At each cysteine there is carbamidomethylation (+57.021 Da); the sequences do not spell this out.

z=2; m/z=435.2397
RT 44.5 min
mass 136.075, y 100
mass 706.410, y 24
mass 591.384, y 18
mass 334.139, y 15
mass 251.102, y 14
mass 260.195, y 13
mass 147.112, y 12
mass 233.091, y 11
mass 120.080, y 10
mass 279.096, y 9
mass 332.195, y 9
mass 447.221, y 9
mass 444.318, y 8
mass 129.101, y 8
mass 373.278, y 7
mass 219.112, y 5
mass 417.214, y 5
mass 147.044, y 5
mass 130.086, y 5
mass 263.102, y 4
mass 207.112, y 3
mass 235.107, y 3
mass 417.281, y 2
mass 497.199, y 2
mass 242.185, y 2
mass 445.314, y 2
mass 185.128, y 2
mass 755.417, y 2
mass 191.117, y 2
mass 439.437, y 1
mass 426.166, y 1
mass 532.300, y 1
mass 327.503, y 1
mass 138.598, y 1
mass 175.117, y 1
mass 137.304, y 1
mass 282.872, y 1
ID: YDFALLK
Assignment confidence: 0.90
Formula: C43H64N8O11 | Calculated mass: 868.4695 Da | Share of listed intensity explained: 88% | Backbone bonds with an ion: 6 of 6 | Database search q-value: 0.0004 | Neutral mass: 868.465 Da
Peak annotations: 136.075 [Imm-Y], 706.410 [y6], 591.384 [y5], 334.139 [internal DFA], 251.102 [a2], 260.195 [y2], 147.112 [y1], 120.080 [Imm-F], 279.096 [b2], 332.195 [internal FAL], 447.221 [internal DFAL], 444.318 [y4], 129.101 [y1-H2O], 373.278 [y3], 219.112 [internal FA], 130.086 [y1-NH3], 263.102 [internal DF], 235.107 [internal DF-CO], 497.199 [b4], 242.185 [y2-H2O], 185.128 [internal AL], 191.117 [internal FA-CO], 426.166 [b3]

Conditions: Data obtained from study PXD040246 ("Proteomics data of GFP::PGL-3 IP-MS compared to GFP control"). Sample: Caenorhabditis elegans. For digestion, trypsin was used. The spectra come from Orbitrap Exploris 480, and fragmentation was by HCD.